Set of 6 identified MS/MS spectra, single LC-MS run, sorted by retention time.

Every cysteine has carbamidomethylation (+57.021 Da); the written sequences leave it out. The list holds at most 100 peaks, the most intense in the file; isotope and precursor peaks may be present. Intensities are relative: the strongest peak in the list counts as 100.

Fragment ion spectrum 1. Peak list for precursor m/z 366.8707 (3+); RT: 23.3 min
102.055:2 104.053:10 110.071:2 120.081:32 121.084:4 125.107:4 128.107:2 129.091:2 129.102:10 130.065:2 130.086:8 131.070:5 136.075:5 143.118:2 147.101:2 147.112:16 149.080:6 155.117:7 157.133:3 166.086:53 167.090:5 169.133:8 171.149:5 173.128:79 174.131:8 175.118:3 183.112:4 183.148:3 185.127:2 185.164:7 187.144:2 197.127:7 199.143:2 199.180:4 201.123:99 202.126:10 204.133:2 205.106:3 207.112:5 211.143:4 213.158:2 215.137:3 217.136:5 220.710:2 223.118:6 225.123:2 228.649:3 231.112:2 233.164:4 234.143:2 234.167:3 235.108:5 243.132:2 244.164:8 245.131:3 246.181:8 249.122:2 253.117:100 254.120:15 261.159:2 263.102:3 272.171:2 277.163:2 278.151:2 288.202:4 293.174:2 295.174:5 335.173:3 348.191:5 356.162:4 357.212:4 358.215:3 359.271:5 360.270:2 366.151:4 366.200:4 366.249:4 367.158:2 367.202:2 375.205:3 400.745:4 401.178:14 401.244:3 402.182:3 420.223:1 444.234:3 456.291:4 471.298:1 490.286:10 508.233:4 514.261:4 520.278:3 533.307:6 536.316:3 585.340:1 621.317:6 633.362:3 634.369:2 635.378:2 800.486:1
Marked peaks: y1 +K 147.11, y2 +P 244.16, y3 +M 375.21, y5 +PI 585.34, y5(2+) 293.17, b3 +RED 401.18, b4 +I 514.26, y1-H2O 129.10, y1-NH3 130.09, b4-NH3(2+) 249.12, imm. E 102.06, imm. M 104.05, b3+i 402.18
Top candidate: REDIPIMPK
Estimated probability: 90%
Competing matches: none

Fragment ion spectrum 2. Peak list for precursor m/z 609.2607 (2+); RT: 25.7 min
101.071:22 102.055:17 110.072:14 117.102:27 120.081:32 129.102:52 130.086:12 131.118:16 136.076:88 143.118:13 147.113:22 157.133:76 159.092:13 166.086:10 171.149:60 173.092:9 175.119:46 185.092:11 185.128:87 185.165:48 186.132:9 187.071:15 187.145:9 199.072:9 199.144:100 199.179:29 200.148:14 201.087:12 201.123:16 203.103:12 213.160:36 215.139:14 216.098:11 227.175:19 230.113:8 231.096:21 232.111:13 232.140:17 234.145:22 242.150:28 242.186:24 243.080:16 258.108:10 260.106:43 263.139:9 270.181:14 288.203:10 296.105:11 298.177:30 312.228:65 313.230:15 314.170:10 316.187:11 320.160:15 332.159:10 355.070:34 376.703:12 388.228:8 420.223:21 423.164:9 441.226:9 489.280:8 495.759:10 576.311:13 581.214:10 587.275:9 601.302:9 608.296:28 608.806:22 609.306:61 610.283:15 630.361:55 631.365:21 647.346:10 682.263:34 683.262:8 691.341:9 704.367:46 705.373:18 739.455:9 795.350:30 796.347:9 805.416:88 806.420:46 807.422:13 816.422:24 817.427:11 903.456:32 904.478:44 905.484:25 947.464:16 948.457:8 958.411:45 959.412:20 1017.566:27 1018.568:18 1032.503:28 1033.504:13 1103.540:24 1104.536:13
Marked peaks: y1 +R 175.12, y4 +MCD 581.21, y5 +T 682.26, y6 +L 795.35, y7 +Y 958.41, b2 +VC 260.11, b3 +Y 423.16, a2 232.11, imm. Y 136.08, y5+i 683.26, y6+i 796.35, y7+i 959.41
Top candidate: VCYLTMCDR
Estimated probability: 90%
Competing matches: none

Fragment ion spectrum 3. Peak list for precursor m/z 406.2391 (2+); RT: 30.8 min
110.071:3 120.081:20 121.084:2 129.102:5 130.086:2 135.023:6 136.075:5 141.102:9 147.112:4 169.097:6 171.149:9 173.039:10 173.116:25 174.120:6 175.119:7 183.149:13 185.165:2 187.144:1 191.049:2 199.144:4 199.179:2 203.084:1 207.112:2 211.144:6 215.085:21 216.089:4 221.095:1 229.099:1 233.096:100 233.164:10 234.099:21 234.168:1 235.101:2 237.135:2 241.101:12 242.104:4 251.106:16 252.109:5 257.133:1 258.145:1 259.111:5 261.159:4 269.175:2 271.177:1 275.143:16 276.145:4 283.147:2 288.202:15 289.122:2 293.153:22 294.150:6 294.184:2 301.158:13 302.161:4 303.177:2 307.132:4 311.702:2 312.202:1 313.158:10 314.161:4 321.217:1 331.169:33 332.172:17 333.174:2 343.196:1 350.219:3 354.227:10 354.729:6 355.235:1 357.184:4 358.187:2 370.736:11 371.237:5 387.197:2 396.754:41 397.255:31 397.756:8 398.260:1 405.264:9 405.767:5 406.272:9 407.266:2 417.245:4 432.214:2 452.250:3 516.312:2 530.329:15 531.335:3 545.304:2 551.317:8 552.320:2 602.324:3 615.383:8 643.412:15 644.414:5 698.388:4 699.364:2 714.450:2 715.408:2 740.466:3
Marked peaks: y1 +K 147.11, y2 +F 294.18, y4 +GT 452.25, y5 +V 551.32, y6 +F 698.39, b2 +LF 261.16, b4 +VG 417.25, y1-H2O 129.10, y1-NH3 130.09, a2 233.16, imm. F 120.08, imm. F+i 121.08, a2+i 234.17, y5+i 552.32
Top candidate: LFVGTFK
Estimated probability: 90%
Competing matches: none

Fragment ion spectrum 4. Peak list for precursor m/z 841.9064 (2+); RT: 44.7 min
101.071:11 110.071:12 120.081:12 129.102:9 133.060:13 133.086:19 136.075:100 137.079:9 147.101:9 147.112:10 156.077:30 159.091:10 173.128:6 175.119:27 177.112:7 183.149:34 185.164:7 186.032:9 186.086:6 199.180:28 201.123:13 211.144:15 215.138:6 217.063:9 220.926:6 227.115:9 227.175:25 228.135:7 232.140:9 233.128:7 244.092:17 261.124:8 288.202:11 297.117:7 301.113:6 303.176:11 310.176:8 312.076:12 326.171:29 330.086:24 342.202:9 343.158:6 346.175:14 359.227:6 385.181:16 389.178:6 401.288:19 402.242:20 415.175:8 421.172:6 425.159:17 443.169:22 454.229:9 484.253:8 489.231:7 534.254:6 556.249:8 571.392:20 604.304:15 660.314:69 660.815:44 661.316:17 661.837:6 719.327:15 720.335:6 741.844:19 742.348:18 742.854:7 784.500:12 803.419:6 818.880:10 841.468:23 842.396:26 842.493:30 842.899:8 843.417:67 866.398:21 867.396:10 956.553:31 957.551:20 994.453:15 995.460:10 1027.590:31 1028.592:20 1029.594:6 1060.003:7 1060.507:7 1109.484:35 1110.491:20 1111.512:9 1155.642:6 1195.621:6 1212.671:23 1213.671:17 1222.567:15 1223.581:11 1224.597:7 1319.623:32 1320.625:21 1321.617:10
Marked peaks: y1 +R 175.12, y2 +G 232.14, y3 +A 303.18, y4 +V 402.24, y6 +SD 604.30, y7 +D 719.33, y8 +F 866.40, y9 +Q 994.45, y10 +D 1109.48, y11 +L 1222.57, y12 +P 1319.62, y12(2+) 660.31, y13(2+) +Y 741.84, b2 +LS 201.12, b3-H2O 346.18, a2 173.13, int(VAG) 228.14, int(PLD) 326.17, int(DVAG) 343.16, int(PLDQ) 454.23, int(YPLD) 489.23, imm. Q 101.07, imm. F 120.08, imm. Y 136.08, imm. Y+i 137.08, y12(2+)+i 660.82, y12(2+)+2i 661.32, y7+i 720.34, y13(2+)+i 742.35, y13(2+)+2i 742.85, y8+i 867.40, y9+i 995.46, y10+i 1110.49, y11+i 1223.58, y12+i 1320.63, y12+2i 1321.62
Top candidate: LSYPLDQFDSDVAGR
Estimated probability: 99%
Competing matches: none

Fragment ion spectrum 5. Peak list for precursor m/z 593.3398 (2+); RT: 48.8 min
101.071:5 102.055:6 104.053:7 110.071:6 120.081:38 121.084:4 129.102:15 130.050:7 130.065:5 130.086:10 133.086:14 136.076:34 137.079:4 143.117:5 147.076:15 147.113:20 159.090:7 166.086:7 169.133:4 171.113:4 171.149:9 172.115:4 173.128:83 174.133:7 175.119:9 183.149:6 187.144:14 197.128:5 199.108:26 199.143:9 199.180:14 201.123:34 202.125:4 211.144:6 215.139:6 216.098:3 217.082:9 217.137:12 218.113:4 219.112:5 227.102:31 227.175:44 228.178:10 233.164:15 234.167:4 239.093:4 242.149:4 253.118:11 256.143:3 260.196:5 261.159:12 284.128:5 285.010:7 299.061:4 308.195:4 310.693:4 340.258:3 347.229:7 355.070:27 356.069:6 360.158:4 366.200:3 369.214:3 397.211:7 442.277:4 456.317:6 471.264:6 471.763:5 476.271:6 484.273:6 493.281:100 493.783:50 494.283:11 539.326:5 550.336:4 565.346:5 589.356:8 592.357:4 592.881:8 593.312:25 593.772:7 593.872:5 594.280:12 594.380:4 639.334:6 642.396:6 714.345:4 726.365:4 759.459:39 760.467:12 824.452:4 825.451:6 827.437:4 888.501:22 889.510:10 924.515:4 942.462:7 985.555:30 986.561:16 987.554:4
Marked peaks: y1 +K 147.11, y2 +I 260.20, y3 +S 347.23, y4 +E 476.27, y5 +L 589.36, y7 +GL 759.46, y8 +E 888.50, y9 +P 985.56, y9(2+) 493.28, b2 +SL 201.12, y1-H2O 129.10, y1-NH3 130.09, y9-H2O(2+) 484.27, a2 173.13, int(LPEG) 397.21, int(PEGLLE) 639.33, imm. E 102.06, a2+i 174.13, b2+i 202.13, y9(2+)+i 493.78, y9(2+)+2i 494.28, y7+i 760.47, y8+i 889.51, y9+i 986.56
Top candidate: SLPEGLLESIK
Estimated probability: 99%
Competing matches: none

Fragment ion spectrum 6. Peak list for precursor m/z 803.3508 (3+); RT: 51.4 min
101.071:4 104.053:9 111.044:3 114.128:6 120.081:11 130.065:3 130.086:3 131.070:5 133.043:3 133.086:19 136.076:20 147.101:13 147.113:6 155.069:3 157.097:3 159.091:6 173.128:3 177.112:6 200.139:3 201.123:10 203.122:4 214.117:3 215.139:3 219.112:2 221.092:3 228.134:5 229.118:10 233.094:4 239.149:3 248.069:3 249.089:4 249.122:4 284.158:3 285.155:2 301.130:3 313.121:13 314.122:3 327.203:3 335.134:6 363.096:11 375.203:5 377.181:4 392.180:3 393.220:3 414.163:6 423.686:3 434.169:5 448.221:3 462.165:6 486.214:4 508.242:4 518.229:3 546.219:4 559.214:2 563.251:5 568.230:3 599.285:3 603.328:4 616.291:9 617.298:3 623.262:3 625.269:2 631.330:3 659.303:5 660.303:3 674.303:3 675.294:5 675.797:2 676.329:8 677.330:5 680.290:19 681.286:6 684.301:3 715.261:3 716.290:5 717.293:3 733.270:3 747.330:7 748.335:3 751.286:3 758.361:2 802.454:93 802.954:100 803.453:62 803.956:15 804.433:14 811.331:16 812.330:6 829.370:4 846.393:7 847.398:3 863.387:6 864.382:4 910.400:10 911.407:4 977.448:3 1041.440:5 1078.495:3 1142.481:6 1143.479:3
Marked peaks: y1 +K 147.11, y3 +M[Oxidation]V 393.22, y4 +D 508.24, y6 +GD 680.29, y7 +M 811.33, y8 +V 910.40, y9 +M 1041.44, y10 +T 1142.48, y15(2+) 829.37, b2 +CS 248.07, b3 +D 363.10, b4 +V 462.17, b7 +STT 751.29, y1-NH3 130.09, y3-H2O 375.20, y6-CH4SO 616.29, y7-CH4SO 747.33, y10-CH4SO 1078.50, a1 133.04, a4 434.17, imm. M 104.05, y6-CH4SO+i 617.30, y7-CH4SO+i 748.34, y7+i 812.33, y8+i 911.41, y10+i 1143.48
Top candidate: CSDVSTTIDSSLTMVMGDDM[Oxidation]VK
Estimated probability: 99%
Competing matches: none

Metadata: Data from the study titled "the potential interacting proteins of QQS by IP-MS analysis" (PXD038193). Sample species: Arabidopsis thaliana. The study looks for proteins that interact with QQS in Arabidopsis anthers at flower stages 12-15. Anthers from plants overexpressing tagged QQS (35S:QQS-Flag or 35S:QQS-GFP) and from wild type were immunoprecipitated with anti-FLAG or anti-GFP and analysed by MS. Wild type serves as the background control for each tag. Conditions of this sample: material: anthers; time: flower stage 12-15; genotype: QQS overexpression (35S:QQS-GFP); extract: anti-GFP immunoprecipitation. Proteolytic enzyme: trypsin. MS/MS on LTQ, fragmentation by HCD.